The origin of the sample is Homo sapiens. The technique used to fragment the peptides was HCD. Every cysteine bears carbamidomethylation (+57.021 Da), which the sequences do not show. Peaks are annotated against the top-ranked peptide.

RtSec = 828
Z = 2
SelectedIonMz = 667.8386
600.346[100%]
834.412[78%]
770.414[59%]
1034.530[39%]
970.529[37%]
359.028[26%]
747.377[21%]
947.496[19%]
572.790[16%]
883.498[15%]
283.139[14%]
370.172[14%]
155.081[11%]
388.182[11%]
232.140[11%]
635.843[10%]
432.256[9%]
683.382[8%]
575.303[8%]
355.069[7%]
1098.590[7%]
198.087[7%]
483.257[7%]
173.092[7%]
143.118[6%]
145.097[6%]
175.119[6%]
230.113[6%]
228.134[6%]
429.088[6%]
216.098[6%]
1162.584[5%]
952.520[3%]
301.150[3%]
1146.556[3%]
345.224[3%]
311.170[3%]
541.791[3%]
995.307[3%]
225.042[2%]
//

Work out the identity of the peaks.
y1 175.119 | y2 232.140 | y3 345.224 | y4 432.256 | y6 600.346 | y7 747.377 | y8 834.412 | y9 947.496 | y10 1034.530 | y11 1162.584 | b2 173.092 | b3 301.150 | b4 388.182 | y7-CH4SO 683.382 | y8-CH4SO 770.414 | y9-CH4SO 883.498 | y10-CH4SO 970.529 | y11-CH4SO 1098.590 | y11-H2O^2 572.790 | b2-H2O 155.081 | b3-H2O 283.139 | b4-H2O 370.172 | b5-H2O 483.257 | a2 145.097 | prec-CH4SO^2 635.843 | internal-QS-H2O 198.087 | internal-QS 216.098 | internal-TQ 230.113

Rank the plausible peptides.
ATQSLSM[Oxidation]PASLGR
Confidence: 99%
Other contenders: -

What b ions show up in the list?
b2, b3 and b4.

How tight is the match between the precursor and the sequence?
By calculation the m/z is 667.8403, which means an error of -2.5 ppm.

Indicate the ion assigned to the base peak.
m/z 600.346 is labelled y6, which refers to the last 6 residues (PASLGR), charge 1+.

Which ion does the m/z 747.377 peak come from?
m/z 747.377 is y7: the last 7 residues (MPASLGR), charge 1+.